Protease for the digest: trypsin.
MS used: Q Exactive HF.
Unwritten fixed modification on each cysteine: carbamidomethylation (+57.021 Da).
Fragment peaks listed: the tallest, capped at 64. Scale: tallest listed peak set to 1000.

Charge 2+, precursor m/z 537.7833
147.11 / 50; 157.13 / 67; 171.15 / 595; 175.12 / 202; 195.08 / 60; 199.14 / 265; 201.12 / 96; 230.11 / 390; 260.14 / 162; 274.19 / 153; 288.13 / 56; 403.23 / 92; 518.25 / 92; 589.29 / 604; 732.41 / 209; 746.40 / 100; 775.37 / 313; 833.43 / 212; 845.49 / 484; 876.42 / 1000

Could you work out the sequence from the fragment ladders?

With a charge of 2+, the precursor at m/z 537.7833 amounts to 1073.552 Da as a neutral molecule.

y fragments, read from the C-terminus, starting with one water and one proton (19.018):
y1 175.12: +156.10 = R
y2 274.19: +99.07 = V
y3 403.23: +129.04 = E
y4 518.25: +115.02 = D
y5 589.29: +71.04 = A
y6 775.37: +186.08 = W
y7 876.42: +101.05 = T
Step from the final y ion to the whole peptide (MH+): 198.14 = tentatively V + V

The steps fix [198.14]TWADEVR, where a mass stands for residues that they leave open.

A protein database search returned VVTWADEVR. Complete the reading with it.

The gap of 198.14 is VV, calculated 198.137.
The peptide's calculated mass is 1073.551 Da.

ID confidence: almost certain
Explained peaks:
175.12	y1
274.19	y2
403.23	y3
518.25	y4
589.29	y5
775.37	y6
876.42	y7
199.14	b2
171.15	a2
201.12	int(VT)
260.14	int(TW-CO)
288.13	int(TW)